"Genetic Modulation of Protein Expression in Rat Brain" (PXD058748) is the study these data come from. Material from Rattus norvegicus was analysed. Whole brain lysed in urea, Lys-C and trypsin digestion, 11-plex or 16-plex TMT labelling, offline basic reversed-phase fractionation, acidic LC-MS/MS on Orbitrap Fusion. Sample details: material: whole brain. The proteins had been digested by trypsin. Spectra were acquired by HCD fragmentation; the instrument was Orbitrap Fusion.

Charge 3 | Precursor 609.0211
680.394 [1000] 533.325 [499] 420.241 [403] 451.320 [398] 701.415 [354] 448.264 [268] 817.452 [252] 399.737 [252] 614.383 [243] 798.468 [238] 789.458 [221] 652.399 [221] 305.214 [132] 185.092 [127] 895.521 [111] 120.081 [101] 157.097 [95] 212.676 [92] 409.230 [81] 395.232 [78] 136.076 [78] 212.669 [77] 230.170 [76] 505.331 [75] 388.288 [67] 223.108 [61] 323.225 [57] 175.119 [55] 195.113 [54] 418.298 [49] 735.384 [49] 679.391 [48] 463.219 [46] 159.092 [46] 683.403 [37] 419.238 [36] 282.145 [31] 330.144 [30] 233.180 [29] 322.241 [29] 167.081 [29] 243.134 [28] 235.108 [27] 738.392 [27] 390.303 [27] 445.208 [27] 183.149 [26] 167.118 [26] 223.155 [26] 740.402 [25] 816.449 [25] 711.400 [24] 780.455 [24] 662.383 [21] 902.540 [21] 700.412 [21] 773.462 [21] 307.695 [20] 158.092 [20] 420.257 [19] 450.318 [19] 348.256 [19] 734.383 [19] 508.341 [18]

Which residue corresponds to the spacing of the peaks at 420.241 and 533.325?
Between the peaks lies a gap of 113.084, matching leucine or isoleucine (L/I), for which the residue mass is 113.084.

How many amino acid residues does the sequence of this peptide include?
10 amino acid residues.

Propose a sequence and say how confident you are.
(+304.21)-DLFHIPPSYK(+304.21), 99%

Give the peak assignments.
680.39 [b3]; 533.33 [b2]; 420.24 [b1]; 451.32 [y1]; 701.42 [y3]; 448.26 [y5++]; 817.45 [b4]; 399.74 [y4++]; 614.38 [y2]; 798.47 [y4]; 789.46 [a4]; 652.40 [a3]; 305.21 [intact tag]; 185.09 [int PS]; 895.52 [y5]; 120.08 [Imm-F]; 157.10 [int PS-CO]; 409.23 [b4++]; 395.23 [int IPPS]; 136.08 [Imm-Y]; 505.33 [a2]; 195.11 [int PP]; 683.40 [y3-H2O]; 282.15 [int PPS]; 167.08 [int PS-H2O]; 445.21 [int PPSY]; 167.12 [int PP-CO]; 780.46 [y4-H2O]; 662.38 [b3-H2O]; 307.70 [y2++]

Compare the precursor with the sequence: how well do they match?
The deviation from the calculated m/z of 609.0216 is -0.9 ppm.